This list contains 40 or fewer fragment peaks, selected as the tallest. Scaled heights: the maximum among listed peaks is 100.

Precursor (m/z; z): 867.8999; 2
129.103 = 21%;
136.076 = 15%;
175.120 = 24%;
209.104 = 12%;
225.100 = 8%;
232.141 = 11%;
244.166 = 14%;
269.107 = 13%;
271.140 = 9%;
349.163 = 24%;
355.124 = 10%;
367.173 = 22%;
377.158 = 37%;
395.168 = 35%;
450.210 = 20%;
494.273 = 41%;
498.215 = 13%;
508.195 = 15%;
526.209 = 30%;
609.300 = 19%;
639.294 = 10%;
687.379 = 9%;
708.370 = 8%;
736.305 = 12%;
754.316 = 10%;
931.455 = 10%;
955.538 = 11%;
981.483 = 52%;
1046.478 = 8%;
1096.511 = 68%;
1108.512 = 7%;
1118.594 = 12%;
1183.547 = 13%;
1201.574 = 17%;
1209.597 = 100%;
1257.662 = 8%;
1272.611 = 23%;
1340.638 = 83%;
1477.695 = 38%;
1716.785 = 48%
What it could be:
1) EGAHMLDLC(cam)VDYVGR - very high
PTMs: carbamidomethylation on C9
Calculated monoisotopic mass: 1733.7865 Da
Precursor error: -0.7 ppm
Backbone bonds with an ion: 10 of 14
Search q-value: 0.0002
Protein: Methionine synthase (metH, A0ABY3Z9Q1)
Protein positions: 385-399
Species: Streptomyces rimosus
Order taken from the database: E1-A3, L8-C9, Y12-V13
Peak annotations: {"imm Y": 136.076, "y1": 175.120, "internal AH": 209.104, "y2": 232.141, "internal HM": 269.107, "a4": 367.173, "b4-18": 377.158, "b4": 395.168, "y4": 494.273, "a5": 498.215, "b5-18": 508.195, "b5": 526.209, "y5": 609.300, "b6": 639.294, "y6": 708.370, "b7-18": 736.305, "b7": 754.316, "y8": 981.483, "y9": 1096.511, "y10": 1209.597, "y11": 1340.638, "y12": 1477.695}

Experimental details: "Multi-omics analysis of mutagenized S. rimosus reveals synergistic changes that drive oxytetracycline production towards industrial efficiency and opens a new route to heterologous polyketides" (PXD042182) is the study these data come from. The biological source of the sample is Streptomyces rimosus subsp. rimosus. Conditions of this sample: material: cells. Protease: trypsin. The instrument used was Q Exactive HF. These are deconvoluted peaks, so an ion of higher charge, the precursor included, can appear at its 1+ m/z.